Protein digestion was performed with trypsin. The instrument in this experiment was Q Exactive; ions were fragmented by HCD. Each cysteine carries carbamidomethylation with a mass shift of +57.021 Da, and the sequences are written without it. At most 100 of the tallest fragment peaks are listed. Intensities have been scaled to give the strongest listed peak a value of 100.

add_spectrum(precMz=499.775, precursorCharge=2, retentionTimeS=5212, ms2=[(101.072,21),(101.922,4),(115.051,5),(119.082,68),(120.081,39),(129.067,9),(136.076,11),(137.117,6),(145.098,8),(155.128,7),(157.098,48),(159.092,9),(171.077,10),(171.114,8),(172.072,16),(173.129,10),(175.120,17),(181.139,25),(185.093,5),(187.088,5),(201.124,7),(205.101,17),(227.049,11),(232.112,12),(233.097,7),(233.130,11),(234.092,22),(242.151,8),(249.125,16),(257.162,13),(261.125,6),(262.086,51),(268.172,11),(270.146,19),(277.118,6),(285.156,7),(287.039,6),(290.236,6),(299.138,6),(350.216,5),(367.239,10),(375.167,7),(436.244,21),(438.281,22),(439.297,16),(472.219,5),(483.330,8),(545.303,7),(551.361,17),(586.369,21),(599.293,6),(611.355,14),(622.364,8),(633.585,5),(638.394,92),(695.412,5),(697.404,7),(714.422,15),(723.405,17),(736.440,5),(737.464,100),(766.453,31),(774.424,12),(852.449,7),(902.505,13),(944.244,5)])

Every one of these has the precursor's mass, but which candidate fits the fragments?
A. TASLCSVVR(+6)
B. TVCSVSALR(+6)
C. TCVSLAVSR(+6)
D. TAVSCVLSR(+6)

TCVSLAVSR(+6), labeled C. b and y ions matched: 1 for A, 4 for B, 8 for C and 2 for D.

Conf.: 99%
Labelled peaks:
* 181.139 = y1
* 234.092 = a2
* 262.086 = b2
* 268.172 = y2
* 350.216 = y3-NH3
* 367.239 = y3
* 438.281 = y4
* 551.361 = y5
* 638.394 = y6
* 737.464 = y7